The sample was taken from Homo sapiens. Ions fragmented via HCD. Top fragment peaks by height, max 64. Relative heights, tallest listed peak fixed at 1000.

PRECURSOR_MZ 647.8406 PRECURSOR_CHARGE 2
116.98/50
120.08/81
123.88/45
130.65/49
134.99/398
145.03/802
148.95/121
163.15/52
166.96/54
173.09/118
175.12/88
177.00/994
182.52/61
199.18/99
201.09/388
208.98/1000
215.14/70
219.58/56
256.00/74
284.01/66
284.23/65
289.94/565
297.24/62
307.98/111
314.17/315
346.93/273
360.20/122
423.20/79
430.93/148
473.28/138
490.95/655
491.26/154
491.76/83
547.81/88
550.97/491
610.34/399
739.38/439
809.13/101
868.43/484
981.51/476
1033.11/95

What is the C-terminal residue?
Arginine (R).

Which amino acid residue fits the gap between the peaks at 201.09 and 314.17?
Observed 113.08, residue mass 113.08, matched to leucine or isoleucine (L/I).

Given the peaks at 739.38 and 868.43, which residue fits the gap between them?
The spacing of 129.05 matches glutamate (E), whose residue mass is 129.04.

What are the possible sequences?
AEIIEEHLANR
Certainty: 0.99
Alternatives: none close

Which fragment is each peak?
175.12 y1, 360.20 y3, 473.28 y4, 610.34 y5, 739.38 y6, 868.43 y7, 981.51 y8, 491.26 y8(2+), 201.09 b2, 314.17 b3, 173.09 a2

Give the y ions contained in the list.
y1, y3, y4, y5, y6, y7 and y8.